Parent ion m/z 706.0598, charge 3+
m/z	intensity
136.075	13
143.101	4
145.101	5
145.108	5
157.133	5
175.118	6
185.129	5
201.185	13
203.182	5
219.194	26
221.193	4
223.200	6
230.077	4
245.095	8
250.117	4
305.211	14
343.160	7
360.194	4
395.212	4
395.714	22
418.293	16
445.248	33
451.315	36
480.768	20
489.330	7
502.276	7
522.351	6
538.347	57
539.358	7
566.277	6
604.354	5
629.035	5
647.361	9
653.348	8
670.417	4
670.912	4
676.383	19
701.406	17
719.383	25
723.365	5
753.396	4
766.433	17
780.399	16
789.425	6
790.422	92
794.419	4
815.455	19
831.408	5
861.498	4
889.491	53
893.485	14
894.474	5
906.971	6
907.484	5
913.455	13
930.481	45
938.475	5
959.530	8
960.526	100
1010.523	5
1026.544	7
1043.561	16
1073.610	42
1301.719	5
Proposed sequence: (+304.21)-LADDAVALIDNYSK(+304.21) (0.99)
Chemical formula: C80[13C]14H154N22[15N]2O30 | Calculated monoisotopic mass: 2115.1673 Da | Matched intensity: 63% | Cleavages seen: 13 of 13 | Neutral mass: 2115.158 Da
Peak assignments:
ion	m/z
y1	451.315
y2	538.347
y3	701.406
y4	815.455
y5	930.481
y6	1043.561
b1	418.293
b2	489.330
b3	604.354
b4	719.383
b5	790.422
b6	889.491
b7	960.526
b8	1073.610
b10	1301.719
y5-NH3	913.455
y6-NH3	1026.544
a6	861.498
internal AL-CO	157.133
internal AL	185.129
internal DN	230.077
internal IDN	343.160
Y immonium	136.075
cleaved tag	305.211

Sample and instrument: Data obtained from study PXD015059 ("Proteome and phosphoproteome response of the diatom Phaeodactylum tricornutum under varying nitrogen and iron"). The sample derives from Phaeodactylum tricornutum. The enzyme used for digestion was trypsin. Spectra from LTQ Orbitrap Velos.